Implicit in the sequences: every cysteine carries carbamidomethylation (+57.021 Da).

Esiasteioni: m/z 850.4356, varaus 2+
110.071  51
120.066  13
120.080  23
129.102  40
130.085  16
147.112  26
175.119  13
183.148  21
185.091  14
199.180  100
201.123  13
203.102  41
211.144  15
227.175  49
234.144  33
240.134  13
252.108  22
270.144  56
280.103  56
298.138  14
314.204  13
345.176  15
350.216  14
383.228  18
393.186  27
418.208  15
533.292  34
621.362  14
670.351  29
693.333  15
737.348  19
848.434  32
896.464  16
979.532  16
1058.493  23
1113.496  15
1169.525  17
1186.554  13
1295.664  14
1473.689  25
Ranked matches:
  LISSLQDCLHGIESK: 0.99
PTMs: only the fixed ones | Chemical formula: C72H122N20O25S | Monoisotopic mass: 1698.8611 Da | Error: -2.6 ppm | Matched intensity: 53% | Bond coverage: 8 of 14 | Source protein: Cleavage and polyadenylation specificity factor subunit 6 (CPSF6, Q16630)
Ions assigned: y1 147.11, y2 234.14, y5 533.29, y6 670.35, y9 1058.49, y10 1186.55, y13 1473.69, y13(2+) 737.35, b2 227.18, b3 314.20, y1-H2O 129.10, y1-NH3 130.09, y3-H2O 345.18, y10-NH3 1169.53, b4-H2O 383.23, a2 199.18, int IS 201.12, immonium H 110.07

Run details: The sample analysed here came from Homo sapiens. Recorded for this sample: run type: fraction series; strain: HCCLM3; material: cells; health: hepatocellular carcinoma; method: Q Exactive, data-dependent LC-MS/MS. Note that fragmentation was by HCD.